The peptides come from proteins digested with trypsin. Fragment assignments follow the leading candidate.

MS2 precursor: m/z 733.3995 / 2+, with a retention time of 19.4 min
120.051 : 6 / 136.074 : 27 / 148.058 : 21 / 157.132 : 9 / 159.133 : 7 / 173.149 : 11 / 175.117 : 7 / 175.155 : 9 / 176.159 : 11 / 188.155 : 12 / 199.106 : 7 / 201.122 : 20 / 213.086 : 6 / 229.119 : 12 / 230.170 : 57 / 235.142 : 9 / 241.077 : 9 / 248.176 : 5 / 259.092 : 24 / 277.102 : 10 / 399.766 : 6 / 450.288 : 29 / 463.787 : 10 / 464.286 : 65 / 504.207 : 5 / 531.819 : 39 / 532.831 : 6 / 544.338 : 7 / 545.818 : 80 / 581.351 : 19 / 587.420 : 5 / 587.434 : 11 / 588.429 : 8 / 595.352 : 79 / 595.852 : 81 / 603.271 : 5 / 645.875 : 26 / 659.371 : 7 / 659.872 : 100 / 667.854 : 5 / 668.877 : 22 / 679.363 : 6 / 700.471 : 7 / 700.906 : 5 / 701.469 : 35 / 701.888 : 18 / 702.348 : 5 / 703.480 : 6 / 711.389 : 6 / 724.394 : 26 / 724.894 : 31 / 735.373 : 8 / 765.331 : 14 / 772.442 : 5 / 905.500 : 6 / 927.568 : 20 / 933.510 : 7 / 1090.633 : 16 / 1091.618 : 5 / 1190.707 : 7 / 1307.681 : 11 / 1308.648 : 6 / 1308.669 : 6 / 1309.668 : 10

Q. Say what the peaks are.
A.
ion	m/z
immonium Y	136.074
y1	148.058
int VE-CO	201.122
int VE	229.119
whole tag	230.170
y2-H2O	259.092
y2	277.102
b4 2+	464.286
int NPEY	504.207
b5 2+	545.818
b1	587.434
b6 2+	595.352
b6 2+ isotope	595.852
b7 2+	659.872
b2	701.469
parent-H2O 2+	724.394
parent-NH3 2+	724.894
y6	765.331
b4	927.568
b5	1090.633

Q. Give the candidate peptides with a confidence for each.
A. (tmt)-K(tmt)NPEYVEE [very strong, 98%]

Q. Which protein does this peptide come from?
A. 26S proteasome non-ATPase regulatory subunit 2 homolog (HaLaN_04952, A0A699YI37, Haematococcus lacustris), residues 827 to 834.